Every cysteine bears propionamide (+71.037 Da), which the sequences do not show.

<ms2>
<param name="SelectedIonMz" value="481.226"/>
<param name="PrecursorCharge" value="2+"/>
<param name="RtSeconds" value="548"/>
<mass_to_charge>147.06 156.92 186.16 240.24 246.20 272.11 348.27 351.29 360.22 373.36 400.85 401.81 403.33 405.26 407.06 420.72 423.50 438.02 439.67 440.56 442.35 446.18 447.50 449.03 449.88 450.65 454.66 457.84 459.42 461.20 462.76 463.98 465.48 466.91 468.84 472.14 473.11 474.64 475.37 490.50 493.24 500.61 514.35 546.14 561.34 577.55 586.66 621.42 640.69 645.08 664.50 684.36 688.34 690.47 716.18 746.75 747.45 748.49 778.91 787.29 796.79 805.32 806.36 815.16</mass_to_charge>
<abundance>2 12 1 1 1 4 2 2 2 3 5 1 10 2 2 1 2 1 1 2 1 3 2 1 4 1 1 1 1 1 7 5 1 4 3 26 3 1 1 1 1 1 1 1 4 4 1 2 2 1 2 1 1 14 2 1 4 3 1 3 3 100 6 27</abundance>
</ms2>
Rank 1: GVDEDEAVK
Estimated probability: 0.99
Mods: none | Calculated mass: 960.4400 Da | Matched intensity: 66% | Backbone bonds with an ion: 6 of 8 | Protein match: Penicillin-binding protein 1A (CPZ25_019025, A0A4P9CC83) | Measured neutral mass: 960.437 Da | Order taken from the database: G1-V2, E6-A7
Peaks accounted for:
mz,ion
147.06,y1
156.92,b2
272.11,b3
403.33,y7^2
446.18,y4
472.14,prec-H2O^2
561.34,y5
690.47,y6
716.18,b7
805.32,y7
806.36,y7 isotope
815.16,b8

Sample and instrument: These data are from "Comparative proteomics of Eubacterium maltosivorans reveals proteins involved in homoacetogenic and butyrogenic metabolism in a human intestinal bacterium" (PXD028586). The sample was sourced from Eubacterium maltosivorans. Proteins were proteolysed with trypsin. Mass spectrometer LTQ Orbitrap, fragmentation CID. Low-resolution MS/MS; allow 0.5 m/z on fragment masses.